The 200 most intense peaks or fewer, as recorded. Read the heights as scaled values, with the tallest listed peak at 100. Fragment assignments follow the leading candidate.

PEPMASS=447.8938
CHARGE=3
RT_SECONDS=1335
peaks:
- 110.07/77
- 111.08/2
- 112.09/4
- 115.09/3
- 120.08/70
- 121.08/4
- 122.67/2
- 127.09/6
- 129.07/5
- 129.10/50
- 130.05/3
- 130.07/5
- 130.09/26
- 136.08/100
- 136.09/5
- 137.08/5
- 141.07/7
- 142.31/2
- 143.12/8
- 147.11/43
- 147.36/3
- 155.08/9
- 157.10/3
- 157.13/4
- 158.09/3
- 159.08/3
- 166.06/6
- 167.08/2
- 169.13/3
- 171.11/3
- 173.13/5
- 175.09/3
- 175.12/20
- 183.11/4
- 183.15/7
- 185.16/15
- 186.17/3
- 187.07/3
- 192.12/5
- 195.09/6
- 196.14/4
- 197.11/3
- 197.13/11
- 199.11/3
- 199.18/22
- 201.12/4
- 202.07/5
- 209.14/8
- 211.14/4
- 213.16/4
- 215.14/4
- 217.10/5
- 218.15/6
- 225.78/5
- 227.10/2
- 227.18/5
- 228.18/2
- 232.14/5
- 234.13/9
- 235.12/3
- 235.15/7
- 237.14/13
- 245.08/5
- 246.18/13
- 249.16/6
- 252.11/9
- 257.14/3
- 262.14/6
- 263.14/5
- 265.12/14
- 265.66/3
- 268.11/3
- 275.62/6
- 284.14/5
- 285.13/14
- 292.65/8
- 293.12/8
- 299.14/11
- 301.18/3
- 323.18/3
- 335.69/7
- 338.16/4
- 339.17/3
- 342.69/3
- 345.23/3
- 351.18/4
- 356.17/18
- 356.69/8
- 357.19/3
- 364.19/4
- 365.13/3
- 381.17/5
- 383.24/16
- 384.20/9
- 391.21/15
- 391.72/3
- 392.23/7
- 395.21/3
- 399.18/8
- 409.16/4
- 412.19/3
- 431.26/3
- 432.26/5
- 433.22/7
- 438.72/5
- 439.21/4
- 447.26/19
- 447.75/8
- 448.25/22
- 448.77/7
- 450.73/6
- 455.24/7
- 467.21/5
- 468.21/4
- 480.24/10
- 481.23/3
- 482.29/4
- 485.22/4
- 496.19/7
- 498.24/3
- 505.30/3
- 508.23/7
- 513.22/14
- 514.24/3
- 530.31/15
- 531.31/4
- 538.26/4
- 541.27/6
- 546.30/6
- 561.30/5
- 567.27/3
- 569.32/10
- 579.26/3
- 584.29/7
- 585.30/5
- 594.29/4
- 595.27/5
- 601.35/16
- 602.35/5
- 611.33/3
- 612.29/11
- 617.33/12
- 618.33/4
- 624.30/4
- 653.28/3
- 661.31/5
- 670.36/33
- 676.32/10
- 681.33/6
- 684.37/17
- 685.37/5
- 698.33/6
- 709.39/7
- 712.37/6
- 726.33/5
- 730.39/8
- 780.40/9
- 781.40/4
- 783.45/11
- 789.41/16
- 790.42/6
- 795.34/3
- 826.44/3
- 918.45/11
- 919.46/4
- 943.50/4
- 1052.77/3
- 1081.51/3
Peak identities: 110.07 (H immonium), 111.08 (H immonium iso1), 120.08 (F immonium), 121.08 (F immonium iso1), 129.10 (y1-H2O), 130.09 (y1-NH3), 147.11 (y1), 192.12 (y3 2+), 234.13 (a2), 246.18 (y2), 252.11 (HGG internal), 257.14 (y4-NH3 2+), 265.66 (y4 2+), 301.18 (y5 2+), 356.17 (AFH internal), 356.69 (y6-H2O 2+), 357.19 (y6-H2O 2+ iso1), 381.17 (b3-H2O), 383.24 (y3), 384.20 (FHV internal), 399.18 (b3), 455.24 (AFHV internal), 496.19 (b5-NH3), 513.22 (b5), 530.31 (y4), 531.31 (y4 iso1), 584.29 (a6), 585.30 (a6 iso1), 594.29 (b6-H2O), 595.27 (b6-NH3), 601.35 (y5), 602.35 (y5 iso1), 612.29 (b6), 712.37 (y6-H2O), 730.39 (y6), 795.34 (b8-NH3), 943.50 (y9)
Matches:
#1 NFHGGVEAFHVK, probability 99%
Elemental formula: C62H88N18O16
Share of listed intensity explained: 36%
Backbone bonds with an ion: 8 of 11
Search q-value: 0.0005
Observed mass: 1340.660 Da

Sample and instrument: Digestion: trypsin. Note that fragmentation was by HCD.